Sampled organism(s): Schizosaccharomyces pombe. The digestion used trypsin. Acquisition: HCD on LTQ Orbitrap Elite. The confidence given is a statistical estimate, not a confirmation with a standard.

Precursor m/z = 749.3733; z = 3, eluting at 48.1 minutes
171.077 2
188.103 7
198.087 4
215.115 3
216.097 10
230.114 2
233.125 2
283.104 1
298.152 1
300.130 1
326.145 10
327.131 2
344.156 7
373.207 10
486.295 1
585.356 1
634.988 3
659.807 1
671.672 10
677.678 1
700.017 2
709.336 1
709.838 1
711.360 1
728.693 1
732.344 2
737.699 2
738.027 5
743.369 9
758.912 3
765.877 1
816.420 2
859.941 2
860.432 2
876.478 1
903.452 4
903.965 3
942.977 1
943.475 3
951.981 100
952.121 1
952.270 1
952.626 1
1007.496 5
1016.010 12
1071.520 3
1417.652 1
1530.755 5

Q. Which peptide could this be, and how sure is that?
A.
* NTQPSSDAANRDLYQVLPEK (prob. 99%)

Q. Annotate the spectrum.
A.
* 373.207 = y3+
* 486.295 = y4+
* 585.356 = y5+
* 876.478 = y7+
* 758.912 = y13++
* 816.420 = y14++
* 859.941 = y15++
* 903.452 = y16++
* 951.981 = y17++
* 634.988 = y17+++
* 1016.010 = y18++
* 677.678 = y18+++
* 711.360 = y19+++
* 216.097 = b2+
* 344.156 = b3+
* 942.977 = y17-H2O++
* 943.475 = y17-NH3++
* 1007.496 = y18-NH3++
* 198.087 = b2-H2O+
* 326.145 = b3-H2O+
* 327.131 = b3-NH3+
* 188.103 = a2+
* 743.369 = parent-H2O+++
* 230.114 = TQ internal